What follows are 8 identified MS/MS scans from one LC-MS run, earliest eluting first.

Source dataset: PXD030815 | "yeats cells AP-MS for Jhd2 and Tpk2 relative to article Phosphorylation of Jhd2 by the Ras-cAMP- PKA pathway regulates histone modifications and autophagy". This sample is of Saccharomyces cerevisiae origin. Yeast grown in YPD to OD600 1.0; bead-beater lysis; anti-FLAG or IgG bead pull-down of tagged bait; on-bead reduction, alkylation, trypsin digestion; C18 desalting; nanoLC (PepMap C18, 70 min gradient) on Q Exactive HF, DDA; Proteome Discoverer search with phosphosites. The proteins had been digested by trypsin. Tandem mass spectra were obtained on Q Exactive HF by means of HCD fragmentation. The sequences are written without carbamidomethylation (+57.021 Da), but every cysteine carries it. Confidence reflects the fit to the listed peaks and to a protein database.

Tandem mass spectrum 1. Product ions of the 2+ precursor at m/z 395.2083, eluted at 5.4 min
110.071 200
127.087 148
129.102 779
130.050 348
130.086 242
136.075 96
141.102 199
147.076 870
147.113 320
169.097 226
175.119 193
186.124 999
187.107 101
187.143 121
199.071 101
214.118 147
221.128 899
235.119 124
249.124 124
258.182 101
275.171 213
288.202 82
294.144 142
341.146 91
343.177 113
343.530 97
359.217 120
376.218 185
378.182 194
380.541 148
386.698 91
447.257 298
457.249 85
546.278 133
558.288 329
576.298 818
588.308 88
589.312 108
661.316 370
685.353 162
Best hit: NVEATGAK
Estimated confidence: 0.99
Precursor mass error: -1.0 ppm; Matched intensity: 43%; Backbone bonds with an ion: 5 of 7
Annotation: a2 at 186.124 | y6 at 576.298 | y1-H2O at 129.102 | y6-H2O at 558.288 | y1 at 147.113 | y5 at 447.257 | y1-NH3 at 130.086 | y3 at 275.171 | y4 at 376.218 | b2 at 214.118 | precursor-NH3^2 at 386.698

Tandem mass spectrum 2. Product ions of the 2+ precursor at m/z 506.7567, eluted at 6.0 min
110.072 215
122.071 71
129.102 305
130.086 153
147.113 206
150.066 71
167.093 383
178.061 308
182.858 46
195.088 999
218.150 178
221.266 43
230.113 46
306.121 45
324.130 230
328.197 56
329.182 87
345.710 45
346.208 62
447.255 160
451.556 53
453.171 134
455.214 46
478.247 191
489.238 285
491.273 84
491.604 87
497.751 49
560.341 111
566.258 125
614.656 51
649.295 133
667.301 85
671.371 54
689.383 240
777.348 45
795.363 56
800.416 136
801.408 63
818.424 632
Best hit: GHEELTQAK
Estimated confidence: 0.99
Precursor mass error: +0.3 ppm; Matched intensity: 80%; Backbone bonds with an ion: 8 of 8
Annotation: b2 at 195.088 | y7 at 818.424 | a2 at 167.093 | y1-H2O at 129.102 | y6 at 689.383 | b3 at 324.130 | imm H at 110.072 | y1 at 147.113 | y8^2 at 478.247 | y2 at 218.150 | y4 at 447.255 | y1-NH3 at 130.086 | y7-H2O at 800.416 | b4 at 453.171 | b6-H2O at 649.295 | b5 at 566.258 | y5 at 560.341 | y3-NH3 at 329.182 | b6 at 667.301 | y3 at 346.208 | b7 at 795.363 | y3-H2O at 328.197 | y6-H2O at 671.371 | precursor-H2O^2 at 497.751 | TQ internal at 230.113 | b3-H2O at 306.121 | b7-H2O at 777.348

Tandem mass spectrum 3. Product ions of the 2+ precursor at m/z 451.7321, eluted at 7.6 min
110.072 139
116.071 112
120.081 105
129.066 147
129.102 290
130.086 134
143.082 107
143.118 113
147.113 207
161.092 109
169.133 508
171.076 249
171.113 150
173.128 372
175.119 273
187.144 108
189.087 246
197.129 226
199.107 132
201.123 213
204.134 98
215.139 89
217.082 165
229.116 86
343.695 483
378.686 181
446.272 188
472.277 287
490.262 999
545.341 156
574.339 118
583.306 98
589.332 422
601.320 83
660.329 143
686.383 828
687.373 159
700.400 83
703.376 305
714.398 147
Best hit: TDPVSVER
Estimated confidence: 0.98
Precursor mass error: -1.0 ppm; Matched intensity: 38%; Backbone bonds with an ion: 4 of 7
Annotation: y4 at 490.262 | y6 at 686.383 | y6^2 at 343.695 | y5 at 589.332 | y1 at 175.119 | a2 at 189.087 | b2 at 217.082

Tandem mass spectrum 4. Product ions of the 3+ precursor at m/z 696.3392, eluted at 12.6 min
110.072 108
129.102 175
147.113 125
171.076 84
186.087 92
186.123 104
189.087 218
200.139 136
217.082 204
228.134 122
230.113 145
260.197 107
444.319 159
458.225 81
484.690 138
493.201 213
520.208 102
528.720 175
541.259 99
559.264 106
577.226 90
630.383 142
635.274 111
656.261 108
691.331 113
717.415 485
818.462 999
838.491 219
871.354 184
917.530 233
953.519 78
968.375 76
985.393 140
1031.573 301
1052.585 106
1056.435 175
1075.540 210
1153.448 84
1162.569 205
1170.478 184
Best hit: SESTHNTNNANVTSADALIK
Estimated confidence: 0.99
Precursor mass error: +1.5 ppm; Matched intensity: 74%; Backbone bonds with an ion: 12 of 19
Annotation: y8 at 818.462 | y7 at 717.415 | y10 at 1031.573 | y9 at 917.530 | a2 at 189.087 | b9^2 at 493.201 | b2 at 217.082 | b8 at 871.354 | b11 at 1170.478 | b10 at 1056.435 | y1-H2O at 129.102 | b10^2 at 528.720 | y4 at 444.319 | y6 at 630.383 | b9 at 985.393 | b9-NH3^2 at 484.690 | y1 at 147.113 | b12^2 at 635.274 | imm H at 110.072 | b6 at 656.261 | y2 at 260.197 | b10-NH3^2 at 520.208 | NA internal at 186.087 | b11-NH3^2 at 577.226 | b11-NH3 at 1153.448 | b9-NH3 at 968.375

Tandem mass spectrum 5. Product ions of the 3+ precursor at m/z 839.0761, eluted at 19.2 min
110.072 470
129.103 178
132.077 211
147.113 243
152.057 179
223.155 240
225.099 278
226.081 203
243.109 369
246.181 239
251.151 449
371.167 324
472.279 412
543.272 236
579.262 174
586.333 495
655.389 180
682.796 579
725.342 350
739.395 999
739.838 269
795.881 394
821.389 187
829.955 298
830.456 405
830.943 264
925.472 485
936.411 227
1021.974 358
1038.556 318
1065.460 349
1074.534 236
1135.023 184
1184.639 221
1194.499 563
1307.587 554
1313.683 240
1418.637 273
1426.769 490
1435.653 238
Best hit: HSPRPGDDSTQEGILWPVHCVK
Estimated confidence: 0.90
Precursor mass error: -0.4 ppm; Matched intensity: 33%; Backbone bonds with an ion: 8 of 21
Annotation: y6 at 739.395 | b13^2 at 682.796 | y7 at 925.472 | imm H at 110.072 | b15^2 at 795.881 | y8 at 1038.556 | b2 at 225.099 | y1 at 147.113 | y2 at 246.181 | y4 at 543.272 | y1-H2O at 129.103

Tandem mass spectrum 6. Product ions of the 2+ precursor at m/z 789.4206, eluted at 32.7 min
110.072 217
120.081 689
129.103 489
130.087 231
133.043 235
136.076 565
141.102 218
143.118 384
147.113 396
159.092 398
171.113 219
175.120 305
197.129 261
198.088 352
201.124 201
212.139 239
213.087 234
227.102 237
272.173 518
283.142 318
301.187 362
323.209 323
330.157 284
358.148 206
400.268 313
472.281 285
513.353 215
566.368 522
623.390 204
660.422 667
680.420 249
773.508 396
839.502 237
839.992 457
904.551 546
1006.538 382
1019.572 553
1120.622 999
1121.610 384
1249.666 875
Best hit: GTGLETDMIFLKPR
Estimated confidence: 0.99
Precursor mass error: -1.1 ppm; Matched intensity: 46%; Backbone bonds with an ion: 10 of 13
Annotation: y9 at 1120.622 | y10 at 1249.666 | imm F at 120.081 | y5 at 660.422 | y8 at 1019.572 | y7 at 904.551 | y2 at 272.173 | y6 at 773.508 | GL-CO internal at 143.118 | b3-H2O at 198.088 | y3 at 400.268 | y1 at 175.120 | GL internal at 171.113 | y4 at 513.353

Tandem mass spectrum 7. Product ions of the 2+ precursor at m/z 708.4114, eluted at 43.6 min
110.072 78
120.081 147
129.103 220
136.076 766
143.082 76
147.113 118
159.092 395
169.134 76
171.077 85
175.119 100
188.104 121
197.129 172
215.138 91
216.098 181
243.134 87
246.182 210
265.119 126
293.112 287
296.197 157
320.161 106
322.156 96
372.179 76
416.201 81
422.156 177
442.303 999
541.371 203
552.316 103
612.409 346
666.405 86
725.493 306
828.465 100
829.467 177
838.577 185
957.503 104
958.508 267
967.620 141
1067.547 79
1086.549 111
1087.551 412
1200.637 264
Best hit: GVYEELLAVPVVK
Estimated confidence: 0.99
Precursor mass error: +0.8 ppm; Matched intensity: 61%; Backbone bonds with an ion: 9 of 12
Annotation: y4 at 442.303 | imm Y at 136.076 | y6 at 612.409 | y7 at 725.493 | YE internal at 293.112 | a2 at 129.103 | y2 at 246.182 | y5 at 541.371 | y8 at 838.577 | YEE internal at 422.156 | VP internal at 197.129 | VPV internal at 296.197 | y9 at 967.620 | YE-CO internal at 265.119 | y1 at 147.113 | b3 at 320.161 | EL-CO internal at 215.138 | EL internal at 243.134 | EEL internal at 372.179 | VP-CO internal at 169.134

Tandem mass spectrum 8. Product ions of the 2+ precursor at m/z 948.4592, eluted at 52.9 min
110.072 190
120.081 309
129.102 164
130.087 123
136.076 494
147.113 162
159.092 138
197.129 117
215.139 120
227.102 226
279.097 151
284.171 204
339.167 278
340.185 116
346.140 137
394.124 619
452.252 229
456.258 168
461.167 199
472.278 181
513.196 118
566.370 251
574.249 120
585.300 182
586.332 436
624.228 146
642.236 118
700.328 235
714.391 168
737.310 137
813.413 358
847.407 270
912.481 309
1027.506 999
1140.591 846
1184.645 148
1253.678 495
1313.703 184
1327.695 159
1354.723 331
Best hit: YDDFTLIDVLDETAHK via the M+1 peak
Estimated confidence: 0.99
Matched intensity: 68%; Backbone bonds with an ion: 13 of 15
Annotation: y9 at 1027.506 | y10 at 1140.591 | b3 at 394.124 | y11 at 1253.678 | imm Y at 136.076 | y7 at 813.413 | y12 at 1354.723 | imm F at 120.081 | y8 at 912.481 | y6 at 700.328 | y2 at 284.171 | imm H at 110.072 | y5 at 585.300 | y4 at 456.258 | y1-H2O at 129.102 | y1 at 147.113 | b2 at 279.097 | b5-H2O at 624.228 | b6-H2O at 737.310 | y1-NH3 at 130.087 | TL internal at 215.139 | b5 at 642.236 | TL-H2O internal at 197.129